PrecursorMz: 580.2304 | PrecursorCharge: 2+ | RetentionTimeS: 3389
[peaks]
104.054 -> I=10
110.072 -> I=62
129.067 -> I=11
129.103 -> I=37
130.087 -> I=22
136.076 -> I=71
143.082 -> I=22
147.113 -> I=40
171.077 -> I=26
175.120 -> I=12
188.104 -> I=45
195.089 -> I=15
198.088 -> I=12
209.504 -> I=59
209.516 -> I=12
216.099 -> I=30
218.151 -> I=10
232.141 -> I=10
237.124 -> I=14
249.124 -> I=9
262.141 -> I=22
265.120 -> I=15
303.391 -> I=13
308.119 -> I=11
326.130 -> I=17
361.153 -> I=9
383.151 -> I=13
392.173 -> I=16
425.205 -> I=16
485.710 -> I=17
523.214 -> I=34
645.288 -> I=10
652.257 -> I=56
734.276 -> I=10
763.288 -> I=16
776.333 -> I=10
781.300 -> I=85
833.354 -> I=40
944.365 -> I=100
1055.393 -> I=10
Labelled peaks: 175.120 (y1); 232.141 (y2); 392.173 (y3); 523.214 (y4); 652.257 (y5); 781.300 (y6); 944.365 (y7); 216.099 (b2); 763.288 (y6-H2O); 198.088 (b2-H2O); 361.153 (b3-H2O); 188.104 (a2); 237.124 (internal TY-CO); 265.120 (internal TY); 104.054 (immonium M); 136.076 (immonium Y)
Top candidate: NTYEEMC[+57.0215]GR (confident, 99%)
Cleavages seen: 7 of 8 | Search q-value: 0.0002 | Source protein: ATP-dependent Clp protease proteolytic subunit (CG5045, A0AN48) | Position in protein: 186-194 | Taxon: Drosophila melanogaster | Precursor neutral mass: 1158.446 Da | Residues the ladder does not order: N1-T2

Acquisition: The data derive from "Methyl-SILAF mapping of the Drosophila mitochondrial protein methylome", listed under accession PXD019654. The sample is from Drosophila melanogaster. Protease for the digest: trypsin. The fragments were produced by HCD.